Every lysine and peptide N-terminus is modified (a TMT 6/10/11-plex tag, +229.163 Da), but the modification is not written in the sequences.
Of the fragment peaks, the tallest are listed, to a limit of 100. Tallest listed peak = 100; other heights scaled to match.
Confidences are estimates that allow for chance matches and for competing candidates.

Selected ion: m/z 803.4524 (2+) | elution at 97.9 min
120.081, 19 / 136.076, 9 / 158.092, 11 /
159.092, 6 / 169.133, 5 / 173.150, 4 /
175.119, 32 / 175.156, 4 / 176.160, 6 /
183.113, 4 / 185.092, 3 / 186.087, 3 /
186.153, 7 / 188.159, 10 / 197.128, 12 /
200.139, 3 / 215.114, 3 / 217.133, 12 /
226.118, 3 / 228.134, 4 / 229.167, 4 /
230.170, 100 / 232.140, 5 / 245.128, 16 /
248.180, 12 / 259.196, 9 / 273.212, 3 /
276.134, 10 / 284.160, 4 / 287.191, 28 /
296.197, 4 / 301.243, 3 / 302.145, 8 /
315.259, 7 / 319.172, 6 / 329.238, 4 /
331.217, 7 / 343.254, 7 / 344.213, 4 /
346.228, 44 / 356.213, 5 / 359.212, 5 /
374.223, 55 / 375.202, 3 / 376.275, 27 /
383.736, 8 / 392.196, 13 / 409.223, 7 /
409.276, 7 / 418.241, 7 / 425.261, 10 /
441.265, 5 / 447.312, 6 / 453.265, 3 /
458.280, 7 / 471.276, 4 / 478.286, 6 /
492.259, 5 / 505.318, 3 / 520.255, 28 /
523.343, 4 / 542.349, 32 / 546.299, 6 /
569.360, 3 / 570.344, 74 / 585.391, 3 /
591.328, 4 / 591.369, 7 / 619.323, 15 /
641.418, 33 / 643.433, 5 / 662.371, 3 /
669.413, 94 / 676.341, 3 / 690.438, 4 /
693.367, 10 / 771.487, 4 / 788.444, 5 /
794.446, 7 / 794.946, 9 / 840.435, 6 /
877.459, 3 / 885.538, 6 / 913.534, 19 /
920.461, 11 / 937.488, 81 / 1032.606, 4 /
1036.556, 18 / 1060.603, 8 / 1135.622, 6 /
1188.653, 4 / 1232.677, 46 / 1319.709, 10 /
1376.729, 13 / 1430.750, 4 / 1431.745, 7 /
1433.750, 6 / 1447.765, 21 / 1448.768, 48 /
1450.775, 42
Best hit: GSPVVPFFQVSGR
Estimated confidence: near certain, 99%
Calculated mass: 1604.8878 Da
Matched intensity: 71%
Bond coverage: 12 of 12
From protein: Very-long-chain (3R)-3-hydroxyacyl-CoA dehydratase (Hacd2, Q8SYI0)
Protein positions: 214-226
Neutral mass: 1604.890 Da
Residues whose order the peaks leave open: none
Fragment matches: 175.12: y(1) | 232.14: y(2) | 319.17: y(3) | 418.24: y(4) | 546.30: y(5) | 693.37: y(6) | 840.44: y(7) | 937.49: y(8) | 1036.56: y(9) | 1135.62: y(10) | 1232.68: y(11) | 1319.71: y(12) | 287.19: b(1) | 374.22: b(2) | 471.28: b(3) | 570.34: b(4) | 669.41: b(5) | 913.53: b(7) | 1060.60: b(8) | 1188.65: b(9) | 158.09: y(1)-NH3 | 215.11: y(2)-NH3 | 302.15: y(3)-NH3 | 676.34: y(6)-NH3 | 920.46: y(8)-NH3 | 356.21: b(2)-H2O | 453.27: b(3)-H2O | 259.20: a(1) | 346.23: a(2) | 542.35: a(4) | 641.42: a(5) | 885.54: a(7) | 1032.61: a(8) | 794.45: prec-H2O^2+ | 169.13: int PV-CO | 185.09: int SP | 197.13: int PV | 200.14: int QV-CO | 217.13: int PF-CO | 228.13: int QV | 245.13: int PF | 276.13: int FQ | 284.16: int SPV | 296.20: int PVV | 375.20: int FQV | 392.20: int PFF | 520.26: int PFFQ | 619.32: int PFFQV | 120.08: F immonium | 230.17: tag ion | 794.95: prec-H2O^2+ isotope

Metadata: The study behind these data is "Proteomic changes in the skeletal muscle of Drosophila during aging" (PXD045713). The biological material was derived from Drosophila melanogaster. Sample conditions: run type: fraction series; strain: w1118; material: thorax (skeletal muscle), male; mixed conditions: age 1 week and 8 weeks; fraction: 8. The proteins had been digested by trypsin. Precursors were fragmented using HCD; instrument: Orbitrap Fusion.